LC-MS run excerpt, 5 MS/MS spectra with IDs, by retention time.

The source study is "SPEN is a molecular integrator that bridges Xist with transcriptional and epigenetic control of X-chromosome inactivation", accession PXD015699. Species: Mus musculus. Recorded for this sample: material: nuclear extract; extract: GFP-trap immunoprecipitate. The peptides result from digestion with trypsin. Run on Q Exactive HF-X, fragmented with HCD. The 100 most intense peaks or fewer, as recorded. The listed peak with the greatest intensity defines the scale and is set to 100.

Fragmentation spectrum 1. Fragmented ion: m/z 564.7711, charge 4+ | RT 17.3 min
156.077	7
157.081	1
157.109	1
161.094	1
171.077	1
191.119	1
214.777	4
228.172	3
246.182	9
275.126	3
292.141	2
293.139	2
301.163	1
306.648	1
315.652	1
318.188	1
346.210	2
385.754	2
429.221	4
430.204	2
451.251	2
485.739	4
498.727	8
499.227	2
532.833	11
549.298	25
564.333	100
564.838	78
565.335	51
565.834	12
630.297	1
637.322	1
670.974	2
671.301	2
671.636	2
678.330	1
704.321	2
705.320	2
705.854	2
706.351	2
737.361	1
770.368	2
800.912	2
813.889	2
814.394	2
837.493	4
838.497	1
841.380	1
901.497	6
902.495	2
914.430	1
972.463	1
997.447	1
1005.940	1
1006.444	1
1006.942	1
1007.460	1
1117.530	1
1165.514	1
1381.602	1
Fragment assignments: 246.182 = y2, 429.221 = b4, 228.172 = y2-H2O, 670.974 = b19+++, 813.889 = y15++, 706.351 = y13++ isotope, 705.854 = y13++, 770.368 = y14++, 814.394 = y15++ isotope, 678.330 = y6, 1005.940 = b19++, 1006.444 = b19++ isotope, 1006.942 = b19++ 2nd isotope, 315.652 = b6++, 301.163 = b3, 306.648 = b6-H2O++, 630.297 = b6, 737.361 = b14-H2O++, 914.430 = y17++, 637.322 = y12++, 1117.530 = y11, 997.447 = b19-NH3++
Putative peptide: RGSQNSSEHRPPASSTSEDVK
Match confidence: 90%
Other candidates: nothing close
Neutral mass: 2255.055 Da
Order not shown by the fragments: R1-S3, N5-S6, P11-S15, T16-D19, V20-K21

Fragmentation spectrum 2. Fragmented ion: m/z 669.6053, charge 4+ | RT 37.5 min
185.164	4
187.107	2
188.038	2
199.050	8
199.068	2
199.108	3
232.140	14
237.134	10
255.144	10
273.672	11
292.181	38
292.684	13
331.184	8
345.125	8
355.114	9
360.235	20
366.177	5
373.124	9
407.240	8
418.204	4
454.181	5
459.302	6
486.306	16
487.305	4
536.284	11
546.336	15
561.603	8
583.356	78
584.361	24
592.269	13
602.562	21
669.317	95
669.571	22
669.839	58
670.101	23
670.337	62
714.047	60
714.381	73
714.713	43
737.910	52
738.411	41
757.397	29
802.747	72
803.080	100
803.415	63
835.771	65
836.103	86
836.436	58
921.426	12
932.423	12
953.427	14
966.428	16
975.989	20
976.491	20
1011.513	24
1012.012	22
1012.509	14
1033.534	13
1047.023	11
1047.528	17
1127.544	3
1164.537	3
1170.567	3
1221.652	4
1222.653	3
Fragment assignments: 803.080 = y23+++ isotope, 836.103 = y24+++ isotope, 583.356 = y5, 714.381 = y21+++ isotope, 802.747 = y23+++, 835.771 = y24+++, 803.415 = y23+++ 2nd isotope, 714.047 = y21+++, 836.436 = y24+++ 2nd isotope, 737.910 = y15++, 714.713 = y21+++ 2nd isotope, 738.411 = y15++ isotope, 292.181 = y5++, 1011.513 = b20++, 584.361 = y5 isotope, 1012.012 = b20++ isotope, 975.989 = b19++, 976.491 = b19++ isotope, 1047.528 = b21++ isotope, 486.306 = y4, 1012.509 = b20++ 2nd isotope, 292.684 = y5++ isotope, 536.284 = b5, 1047.023 = b21++, 237.134 = int VH, 255.144 = y2-NH3, 407.240 = b4, 366.177 = int VHE, 487.305 = y4 isotope, 1221.652 = y13, 1222.653 = y13 isotope, 199.108 = int PT
Putative peptide: AVVHEPREGPEPRPEGAAAAAPTLPR
Match confidence: 90%
Other candidates: nothing close
Source protein: Krueppel-like factor 13 (Klf13, Q9JJZ6)
Neutral mass: 2674.392 Da
Order not shown by the fragments: A1-V2, P6-E11, P12-R13, P14-A19, T23-R26

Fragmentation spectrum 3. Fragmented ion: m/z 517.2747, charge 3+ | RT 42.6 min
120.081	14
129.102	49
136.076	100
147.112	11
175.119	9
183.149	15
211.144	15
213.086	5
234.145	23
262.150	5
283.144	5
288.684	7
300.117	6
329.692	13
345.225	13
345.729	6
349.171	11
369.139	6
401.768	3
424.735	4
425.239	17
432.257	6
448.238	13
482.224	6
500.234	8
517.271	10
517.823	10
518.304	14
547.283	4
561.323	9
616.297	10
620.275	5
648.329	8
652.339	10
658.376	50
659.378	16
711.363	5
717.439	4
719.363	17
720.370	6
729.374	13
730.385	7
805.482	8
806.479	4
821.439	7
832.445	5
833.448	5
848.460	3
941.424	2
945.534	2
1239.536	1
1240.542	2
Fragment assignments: 136.076 = immonium Y, 658.376 = y6, 129.102 = y1-H2O, 234.145 = y2, 425.239 = int PLVD, 659.378 = y6 isotope, 211.144 = int PL, 183.149 = int PL-CO, 729.374 = b7, 329.692 = y6++, 448.238 = y4, 147.112 = y1, 349.171 = y3, 517.271 = precursor+++, 616.297 = b6, 561.323 = y5, 500.234 = int PDSSI, 821.439 = y7, 300.117 = int PDS, 711.363 = b7-H2O, 213.086 = int PD
Putative peptide: TKPDSSIYPLVDSK
Match confidence: 99%
Other candidates: nothing close
Source protein: Serine/arginine repetitive matrix protein 2 (Srrm2, Q8BTI8)
Neutral mass: 1548.802 Da
Order not shown by the fragments: T1-S6

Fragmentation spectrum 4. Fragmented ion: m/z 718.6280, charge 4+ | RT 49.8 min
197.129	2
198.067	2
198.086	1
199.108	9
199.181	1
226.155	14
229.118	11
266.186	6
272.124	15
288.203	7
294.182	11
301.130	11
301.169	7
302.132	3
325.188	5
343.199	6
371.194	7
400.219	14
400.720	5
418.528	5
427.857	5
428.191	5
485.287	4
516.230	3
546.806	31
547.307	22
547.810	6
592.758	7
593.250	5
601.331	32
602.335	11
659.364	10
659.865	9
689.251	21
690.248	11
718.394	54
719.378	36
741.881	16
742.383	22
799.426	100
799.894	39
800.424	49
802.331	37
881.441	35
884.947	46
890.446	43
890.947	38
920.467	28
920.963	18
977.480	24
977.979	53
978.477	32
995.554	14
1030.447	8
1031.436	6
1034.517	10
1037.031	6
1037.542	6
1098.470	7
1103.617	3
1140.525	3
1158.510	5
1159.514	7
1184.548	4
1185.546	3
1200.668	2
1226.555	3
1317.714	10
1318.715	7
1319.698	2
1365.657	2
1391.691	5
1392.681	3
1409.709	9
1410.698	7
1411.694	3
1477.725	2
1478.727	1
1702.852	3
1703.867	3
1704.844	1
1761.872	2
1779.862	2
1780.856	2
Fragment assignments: 799.426 = y7, 800.424 = y7 isotope, 890.446 = b18++, 890.947 = b18++ isotope, 881.441 = b18-H2O++, 601.331 = y5, 546.806 = y10++, 547.307 = y10++ isotope, 272.124 = b3, 995.554 = y9, 400.219 = y7++, 294.182 = int PPV, 602.335 = y5 isotope, 288.203 = y2, 371.194 = b4, 301.169 = y5++, 1037.031 = b21++, 547.810 = y10++ 2nd isotope, 343.199 = a4, 400.720 = y7++ isotope, 1319.698 = y13-H2O, 1761.872 = b18-H2O
Putative peptide: EAAVPKPSAPSRVEDSGTPPVPTPSEIR
Match confidence: 90%
Other candidates: nothing close
Source protein: Nop2 protein (Nop2, Q99KC3)
Neutral mass: 2870.483 Da
Order not shown by the fragments: E1-A3, P5-T18, P20-V21, P22-T23, P24-E26, I27-R28
Probable second peptide in the scan: YHSADDILDAGLDQQQRPQYIHER, 4+, precursor 717.85. Ions: 301.130 = b2, 689.251 = b6, 802.331 = b7, 1030.447 = b9, 1158.510 = b11

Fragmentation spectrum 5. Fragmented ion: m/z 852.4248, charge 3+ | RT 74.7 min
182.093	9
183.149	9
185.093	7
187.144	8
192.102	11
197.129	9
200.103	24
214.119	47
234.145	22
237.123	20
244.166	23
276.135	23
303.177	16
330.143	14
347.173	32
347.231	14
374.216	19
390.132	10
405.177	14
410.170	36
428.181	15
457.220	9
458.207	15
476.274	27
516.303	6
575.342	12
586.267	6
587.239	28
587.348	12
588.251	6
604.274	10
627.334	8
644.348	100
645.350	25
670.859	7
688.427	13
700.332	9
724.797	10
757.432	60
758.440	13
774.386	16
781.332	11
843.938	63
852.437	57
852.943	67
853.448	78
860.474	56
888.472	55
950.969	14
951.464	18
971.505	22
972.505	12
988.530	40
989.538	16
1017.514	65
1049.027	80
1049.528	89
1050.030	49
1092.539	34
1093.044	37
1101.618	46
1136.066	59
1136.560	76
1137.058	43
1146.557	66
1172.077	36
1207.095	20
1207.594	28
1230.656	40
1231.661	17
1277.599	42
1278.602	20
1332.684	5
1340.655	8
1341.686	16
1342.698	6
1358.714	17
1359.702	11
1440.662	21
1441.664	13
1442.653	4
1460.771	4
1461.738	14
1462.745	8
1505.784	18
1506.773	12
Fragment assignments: 1049.528 = y19++ isotope, 1049.027 = y19++, 1136.560 = y21++ isotope, 1136.066 = y21++, 1050.030 = y19++ 2nd isotope, 214.119 = b3, 1137.058 = y21++ 2nd isotope, 1093.044 = y20++ isotope, 1092.539 = y20++, 1207.594 = y23++ isotope, 1207.095 = y23++, 951.464 = y17++ isotope, 774.386 = y7, 950.969 = y17++, 781.332 = y14++, 724.797 = y13++, 627.334 = y6-H2O, 516.303 = y5
Putative peptide: AAAASSPVLLLLGEEDEDEEGAGRR
Match confidence: 90%
Other candidates: nothing close
Source protein: Zinc finger protein 704 (Znf704, Q9ERQ3)
Neutral mass: 2554.253 Da
Order not shown by the fragments: P7-V8, G13-D18, G21-R25
Probable second peptide in the scan: QAFQELQGDLVELSK, 2+, precursor 852.94. Ions: 200.103 = b2, 234.145 = y2, 347.173 = b3, 347.231 = y3, 476.274 = y4, 575.342 = y5, 604.274 = b5, 688.427 = y6, 860.474 = y8, 988.530 = y9, 1101.618 = y10, 1230.656 = y11, 1358.714 = y12, 1505.784 = y13